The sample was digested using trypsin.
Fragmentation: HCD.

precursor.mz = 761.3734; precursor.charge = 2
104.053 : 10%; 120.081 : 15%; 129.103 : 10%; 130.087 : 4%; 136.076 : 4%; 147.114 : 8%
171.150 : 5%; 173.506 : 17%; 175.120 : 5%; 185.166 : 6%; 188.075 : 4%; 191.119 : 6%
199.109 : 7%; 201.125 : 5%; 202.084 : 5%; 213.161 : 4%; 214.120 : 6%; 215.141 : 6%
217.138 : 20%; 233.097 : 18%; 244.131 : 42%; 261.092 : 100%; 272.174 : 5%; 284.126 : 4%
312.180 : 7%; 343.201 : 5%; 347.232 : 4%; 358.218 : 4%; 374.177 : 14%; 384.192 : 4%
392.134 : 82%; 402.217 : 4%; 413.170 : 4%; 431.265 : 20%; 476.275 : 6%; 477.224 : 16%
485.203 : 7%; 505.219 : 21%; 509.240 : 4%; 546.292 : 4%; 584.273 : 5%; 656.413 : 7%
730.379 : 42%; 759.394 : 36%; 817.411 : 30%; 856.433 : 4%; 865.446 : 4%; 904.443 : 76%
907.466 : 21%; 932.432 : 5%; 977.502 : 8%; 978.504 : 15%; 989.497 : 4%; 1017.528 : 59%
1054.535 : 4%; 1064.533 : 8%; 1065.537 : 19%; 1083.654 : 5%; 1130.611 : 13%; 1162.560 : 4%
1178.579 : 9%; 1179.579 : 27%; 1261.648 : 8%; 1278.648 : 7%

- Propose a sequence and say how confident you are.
  MEMIISSPSDGQVK
Confidence: 0.99

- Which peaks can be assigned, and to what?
  m/z 147.114: y1
m/z 431.265: y4
m/z 546.292: y5
m/z 730.379: y7
m/z 817.411: y8
m/z 904.443: y9
m/z 1017.528: y10
m/z 1130.611: y11
m/z 1261.648: y12
m/z 261.092: b2
m/z 392.134: b3
m/z 505.219: b4
m/z 129.103: y1-H2O
m/z 130.087: y1-NH3
m/z 233.097: a2
m/z 477.224: a4
m/z 201.125: internal-IS
m/z 358.218: internal-MII
m/z 374.177: internal-EMI
m/z 485.203: internal-PSDGQ
m/z 584.273: internal-PSDGQV
m/z 104.053: Imm-M

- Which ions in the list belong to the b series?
  b2, b3 and b4.

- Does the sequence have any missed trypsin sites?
  The peptide contains none.

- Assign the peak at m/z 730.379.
  The signal at m/z 730.379 is annotated y7: the last 7 residues (PSDGQVK), charge 1+.